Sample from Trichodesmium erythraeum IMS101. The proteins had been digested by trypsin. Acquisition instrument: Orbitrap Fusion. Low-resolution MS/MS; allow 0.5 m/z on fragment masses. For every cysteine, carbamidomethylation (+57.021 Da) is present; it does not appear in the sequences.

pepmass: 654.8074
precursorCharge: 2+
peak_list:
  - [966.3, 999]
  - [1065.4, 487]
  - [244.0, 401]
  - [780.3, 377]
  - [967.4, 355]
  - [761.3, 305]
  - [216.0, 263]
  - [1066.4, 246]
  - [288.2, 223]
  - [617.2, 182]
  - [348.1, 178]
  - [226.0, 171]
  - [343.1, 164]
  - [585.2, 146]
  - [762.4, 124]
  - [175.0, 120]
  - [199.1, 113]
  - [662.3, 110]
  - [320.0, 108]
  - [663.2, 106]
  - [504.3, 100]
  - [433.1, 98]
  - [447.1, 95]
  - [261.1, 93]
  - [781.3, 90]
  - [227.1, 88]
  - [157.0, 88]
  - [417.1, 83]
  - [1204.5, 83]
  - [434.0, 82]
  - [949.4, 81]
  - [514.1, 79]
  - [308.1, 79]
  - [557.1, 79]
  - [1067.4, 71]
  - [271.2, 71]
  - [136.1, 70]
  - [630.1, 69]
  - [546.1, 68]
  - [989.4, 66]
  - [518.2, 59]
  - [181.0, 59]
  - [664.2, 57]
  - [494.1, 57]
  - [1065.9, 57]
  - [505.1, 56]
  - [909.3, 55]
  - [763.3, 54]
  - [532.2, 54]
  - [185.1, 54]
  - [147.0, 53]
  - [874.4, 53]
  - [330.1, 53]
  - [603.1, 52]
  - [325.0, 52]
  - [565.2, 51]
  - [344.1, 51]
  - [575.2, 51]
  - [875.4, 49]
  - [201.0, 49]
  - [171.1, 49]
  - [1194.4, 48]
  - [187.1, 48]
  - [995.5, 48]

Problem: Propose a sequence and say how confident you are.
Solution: NEVGEYAEEIR
Confidence: near certain, 99%
Could also be: none found

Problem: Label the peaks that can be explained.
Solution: 136.1 -> immonium Y | 157.0 -> y1-H2O | 175.0 -> y1 | 216.0 -> a2 | 226.0 -> b2-H2O | 244.0 -> b2 | 288.2 -> y2 | 325.0 -> b3-H2O | 343.1 -> b3 | 417.1 -> y3 | 546.1 -> y4 | 617.2 -> y5 | 780.3 -> y6 | 781.3 -> y6 isotope | 874.4 -> b8-H2O | 909.3 -> y7 | 949.4 -> y8-NH3 | 966.3 -> y8 | 967.4 -> y8 isotope | 1065.4 -> y9 | 1194.4 -> y10

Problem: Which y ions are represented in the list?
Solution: y1, y2, y3, y4, y5, y6, y7, y8, y9 and y10.